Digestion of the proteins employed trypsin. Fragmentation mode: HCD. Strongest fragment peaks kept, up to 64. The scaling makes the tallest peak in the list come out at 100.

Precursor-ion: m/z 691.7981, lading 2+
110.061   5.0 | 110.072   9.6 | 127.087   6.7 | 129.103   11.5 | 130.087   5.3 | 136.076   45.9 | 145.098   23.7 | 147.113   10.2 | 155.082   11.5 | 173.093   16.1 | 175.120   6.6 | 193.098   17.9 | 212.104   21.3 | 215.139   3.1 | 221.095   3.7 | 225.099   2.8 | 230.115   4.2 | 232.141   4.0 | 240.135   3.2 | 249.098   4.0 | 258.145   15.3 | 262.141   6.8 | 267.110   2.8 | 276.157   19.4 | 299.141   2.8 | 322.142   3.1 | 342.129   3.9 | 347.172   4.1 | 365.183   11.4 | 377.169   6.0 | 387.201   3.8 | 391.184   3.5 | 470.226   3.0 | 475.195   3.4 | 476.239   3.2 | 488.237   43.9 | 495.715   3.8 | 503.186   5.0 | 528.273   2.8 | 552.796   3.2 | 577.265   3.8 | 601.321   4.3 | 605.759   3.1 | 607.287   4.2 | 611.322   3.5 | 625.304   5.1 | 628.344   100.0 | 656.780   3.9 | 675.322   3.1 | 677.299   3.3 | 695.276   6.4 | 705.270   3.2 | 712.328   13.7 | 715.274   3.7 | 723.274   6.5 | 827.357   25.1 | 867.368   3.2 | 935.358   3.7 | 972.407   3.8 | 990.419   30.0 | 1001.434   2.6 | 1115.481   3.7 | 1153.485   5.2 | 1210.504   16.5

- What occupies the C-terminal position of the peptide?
  Residue: lysine (K).

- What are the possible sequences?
  ATGYYDSHPDEK
Confidence: 99%
Not ruled out: none

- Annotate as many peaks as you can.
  [(147.113, "y1 +K"), (276.157, "y2 +E"), (391.184, "y3 +D"), (488.237, "y4 +P"), (712.328, "y6 +SH"), (827.357, "y7 +D"), (990.419, "y8 +Y"), (495.715, "y8++"), (1153.485, "y9 +Y"), (1210.504, "y10 +G"), (605.759, "y10++"), (173.093, "b2 +AT"), (230.115, "b3 +G"), (129.103, "y1-H2O"), (130.087, "y1-NH3"), (258.145, "y2-H2O"), (470.226, "y4-H2O"), (607.287, "y5-H2O"), (972.407, "y8-H2O"), (155.082, "b2-H2O"), (212.104, "b3-H2O"), (145.098, "a2"), (193.098, "internal GY-CO"), (221.095, "internal GY"), (225.099, "internal SH"), (322.142, "internal TGY"), (342.129, "internal PDE"), (110.072, "H immonium"), (136.076, "Y immonium")]

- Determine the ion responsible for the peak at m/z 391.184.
  Ion y3 is the peak at m/z 391.184: the last 3 residues (DEK), charge 1+.

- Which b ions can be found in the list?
  b2 and b3.

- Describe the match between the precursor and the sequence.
  The calculated value is m/z 691.7966, and the resulting error is +2.2 ppm.

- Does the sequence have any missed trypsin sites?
  No missed cleavages.